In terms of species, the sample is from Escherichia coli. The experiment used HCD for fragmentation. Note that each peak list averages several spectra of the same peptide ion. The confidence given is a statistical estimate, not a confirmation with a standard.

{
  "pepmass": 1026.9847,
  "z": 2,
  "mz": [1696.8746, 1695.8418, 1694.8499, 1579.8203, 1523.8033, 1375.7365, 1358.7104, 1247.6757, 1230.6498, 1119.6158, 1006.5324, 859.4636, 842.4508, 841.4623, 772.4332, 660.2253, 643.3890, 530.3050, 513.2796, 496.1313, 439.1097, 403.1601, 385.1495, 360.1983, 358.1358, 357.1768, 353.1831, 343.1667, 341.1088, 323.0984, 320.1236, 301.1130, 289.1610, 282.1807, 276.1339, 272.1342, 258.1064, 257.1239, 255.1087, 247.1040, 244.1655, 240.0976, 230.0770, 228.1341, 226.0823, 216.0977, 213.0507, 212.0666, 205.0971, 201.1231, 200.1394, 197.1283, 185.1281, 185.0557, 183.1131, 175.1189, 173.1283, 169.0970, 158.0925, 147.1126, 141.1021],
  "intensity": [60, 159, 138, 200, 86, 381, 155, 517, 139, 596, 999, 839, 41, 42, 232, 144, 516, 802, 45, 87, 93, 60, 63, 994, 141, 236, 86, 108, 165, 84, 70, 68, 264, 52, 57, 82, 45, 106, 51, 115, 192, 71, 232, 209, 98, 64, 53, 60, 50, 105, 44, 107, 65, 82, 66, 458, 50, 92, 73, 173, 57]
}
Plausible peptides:
  DN(+0.98)QDGFQQLFSELGIANR	85%
  DNQ(+0.98)DGFQQLFSELGIANR	10%
The site of the modification is ambiguous.
Modified residues: deamidation on N2
Molecular formula: C88H133N25O32
Bond coverage: 13 of 17
Protein's organism: Escherichia coli
Explained peaks for the first candidate:
* 158.0925 = y1-NH3
* 175.1189 = y1
* 185.1281 = internal-IA
* 205.0971 = internal-GF
* 213.0507 = b2-H2O
* 257.1239 = internal-QQ
* 272.1342 = y2-NH3
* 276.1339 = internal-FQ
* 289.1610 = y2
* 301.1130 = internal-QDG
* 320.1236 = internal-DGF
* 341.1088 = b3-H2O
* 360.1983 = y3
* 513.2796 = y5-NH3
* 530.3050 = y5
* 643.3890 = y6
* 660.2253 = b6-H2O
* 772.4332 = y7
* 859.4636 = y8
* 1006.5324 = y9
* 1119.6158 = y10
* 1230.6498 = y11-NH3
* 1247.6757 = y11
* 1358.7104 = y12-NH3
* 1375.7365 = y12
* 1579.8203 = y14
* 1694.8499 = y15
* 1695.8418 = y15 iso1